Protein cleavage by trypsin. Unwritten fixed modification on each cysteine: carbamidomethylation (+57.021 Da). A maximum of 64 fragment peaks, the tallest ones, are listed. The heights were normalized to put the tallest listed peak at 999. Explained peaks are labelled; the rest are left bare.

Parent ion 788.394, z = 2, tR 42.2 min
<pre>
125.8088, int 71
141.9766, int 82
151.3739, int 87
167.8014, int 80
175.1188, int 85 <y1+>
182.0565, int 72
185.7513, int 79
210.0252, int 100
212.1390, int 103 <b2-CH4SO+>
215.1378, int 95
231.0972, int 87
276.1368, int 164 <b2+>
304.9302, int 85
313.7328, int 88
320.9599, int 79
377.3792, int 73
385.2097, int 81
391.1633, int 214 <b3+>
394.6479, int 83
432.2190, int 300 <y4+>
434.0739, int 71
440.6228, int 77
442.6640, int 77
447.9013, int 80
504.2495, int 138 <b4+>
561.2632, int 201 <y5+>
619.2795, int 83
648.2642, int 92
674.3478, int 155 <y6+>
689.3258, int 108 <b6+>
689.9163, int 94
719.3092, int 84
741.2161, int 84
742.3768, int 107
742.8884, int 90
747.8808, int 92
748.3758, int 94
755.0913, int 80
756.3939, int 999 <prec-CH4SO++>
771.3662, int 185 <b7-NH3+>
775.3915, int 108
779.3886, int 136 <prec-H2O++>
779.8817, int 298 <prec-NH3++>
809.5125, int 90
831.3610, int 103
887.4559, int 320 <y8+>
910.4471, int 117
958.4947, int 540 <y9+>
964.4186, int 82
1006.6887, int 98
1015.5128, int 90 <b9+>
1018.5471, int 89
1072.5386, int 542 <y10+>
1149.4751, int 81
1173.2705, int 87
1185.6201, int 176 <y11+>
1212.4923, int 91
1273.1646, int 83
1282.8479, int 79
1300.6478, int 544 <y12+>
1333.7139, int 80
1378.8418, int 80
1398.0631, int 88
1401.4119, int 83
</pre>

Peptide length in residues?
It contains 14 residues.

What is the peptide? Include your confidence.
M(ox)KDLNAVNIEGAER
Estimated probability: 99%
Not ruled out: none in contention

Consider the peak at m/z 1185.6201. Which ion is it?
m/z 1185.6201, ion y11+, the last 11 residues (LNAVNIEGAER), charge 1+.

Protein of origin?
Large ribosomal subunit protein uL11 (rplK, Q3ZXX7), residues 113 to 126.

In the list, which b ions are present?
b2, b3, b4, b6 and b9.

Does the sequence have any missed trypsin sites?
Cleavage did not occur after K2; the total is 1.